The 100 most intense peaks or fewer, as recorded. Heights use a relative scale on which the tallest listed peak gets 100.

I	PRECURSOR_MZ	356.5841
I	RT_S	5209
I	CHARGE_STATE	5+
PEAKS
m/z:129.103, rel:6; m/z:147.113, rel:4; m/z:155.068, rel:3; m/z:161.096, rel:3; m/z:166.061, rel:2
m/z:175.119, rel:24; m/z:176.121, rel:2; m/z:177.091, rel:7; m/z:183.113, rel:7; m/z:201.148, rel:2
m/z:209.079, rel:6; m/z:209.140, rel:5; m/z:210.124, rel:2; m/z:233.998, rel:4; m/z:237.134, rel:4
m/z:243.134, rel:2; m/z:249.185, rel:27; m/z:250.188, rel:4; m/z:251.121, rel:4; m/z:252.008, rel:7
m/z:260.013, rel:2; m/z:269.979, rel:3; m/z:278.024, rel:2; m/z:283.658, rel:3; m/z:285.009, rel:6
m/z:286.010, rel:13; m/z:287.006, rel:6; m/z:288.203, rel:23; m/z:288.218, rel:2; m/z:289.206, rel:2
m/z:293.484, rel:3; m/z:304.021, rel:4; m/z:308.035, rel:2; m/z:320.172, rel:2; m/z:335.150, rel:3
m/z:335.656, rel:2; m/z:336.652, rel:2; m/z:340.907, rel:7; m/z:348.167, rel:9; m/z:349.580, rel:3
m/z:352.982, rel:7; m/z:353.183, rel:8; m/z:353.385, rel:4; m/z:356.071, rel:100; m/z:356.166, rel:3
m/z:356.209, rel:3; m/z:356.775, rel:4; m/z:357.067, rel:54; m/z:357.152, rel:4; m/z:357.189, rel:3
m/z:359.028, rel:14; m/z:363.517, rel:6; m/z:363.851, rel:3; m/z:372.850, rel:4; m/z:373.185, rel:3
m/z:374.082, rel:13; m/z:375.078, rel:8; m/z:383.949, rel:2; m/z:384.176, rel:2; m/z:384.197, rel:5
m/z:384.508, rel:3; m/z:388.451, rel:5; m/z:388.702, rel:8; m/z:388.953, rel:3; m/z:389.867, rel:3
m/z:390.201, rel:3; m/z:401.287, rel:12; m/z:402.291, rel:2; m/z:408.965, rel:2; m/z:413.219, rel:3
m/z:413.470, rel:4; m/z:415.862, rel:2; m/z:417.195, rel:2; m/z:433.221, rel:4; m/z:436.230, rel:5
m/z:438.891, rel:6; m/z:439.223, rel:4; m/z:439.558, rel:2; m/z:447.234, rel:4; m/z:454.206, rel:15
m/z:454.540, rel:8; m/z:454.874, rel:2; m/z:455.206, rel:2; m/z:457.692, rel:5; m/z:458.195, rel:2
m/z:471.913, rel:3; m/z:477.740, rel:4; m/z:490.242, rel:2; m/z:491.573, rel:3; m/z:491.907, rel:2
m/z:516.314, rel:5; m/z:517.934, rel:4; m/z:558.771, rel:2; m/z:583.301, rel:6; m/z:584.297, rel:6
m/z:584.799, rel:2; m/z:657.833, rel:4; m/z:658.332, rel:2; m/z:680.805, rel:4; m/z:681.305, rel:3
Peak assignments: 175.119 = y(1) +R, 288.203 = y(2) +I, 401.287 = y(3) +L, 201.148 = y(3)++, 516.314 = y(4) +D, 584.297 = y(9)++, 389.867 = y(9)+++, 657.833 = y(10)++ +F, 438.891 = y(10)+++, 471.913 = y(11)+++ +V, 348.167 = b(3)-H2O, 447.234 = b(4)-H2O, 490.242 = b(8)-H2O++, 558.771 = b(9)-H2O++, 680.805 = b(11)-H2O++, 352.982 = precursor-H2O^5, 353.183 = precursor-NH3^5, 176.121 = y(1) isotope, 289.206 = y(2) isotope, 353.385 = precursor-NH3^5 isotope, 390.201 = y(9)+++ isotope, 402.291 = y(3) isotope, 439.223 = y(10)+++ isotope, 439.558 = y(10)+++ 2nd isotope, 584.799 = y(9)++ isotope, 658.332 = y(10)++ isotope, 681.305 = b(11)-H2O++ isotope
Candidate: EVHVFNDRHEDLIR, near certain
Monoisotopic mass: 1777.8860 Da
Precursor mass error: -1.0 ppm
Matched intensity: 23%
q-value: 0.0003
Stretches of unproven order: E1-H3, N6-E10

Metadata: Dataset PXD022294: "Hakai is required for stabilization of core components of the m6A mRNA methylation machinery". Organism(s): Drosophila melanogaster. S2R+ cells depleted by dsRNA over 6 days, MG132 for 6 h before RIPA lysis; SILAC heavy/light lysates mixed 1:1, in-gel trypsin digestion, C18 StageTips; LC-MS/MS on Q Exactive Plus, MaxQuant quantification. Sample conditions: strain: S2R+; material: cells; genotype: control knockdown (lacZ dsRNA). The enzyme used for digestion was trypsin. The mass spectrometer used was Q Exactive Plus, with HCD as the fragmentation method.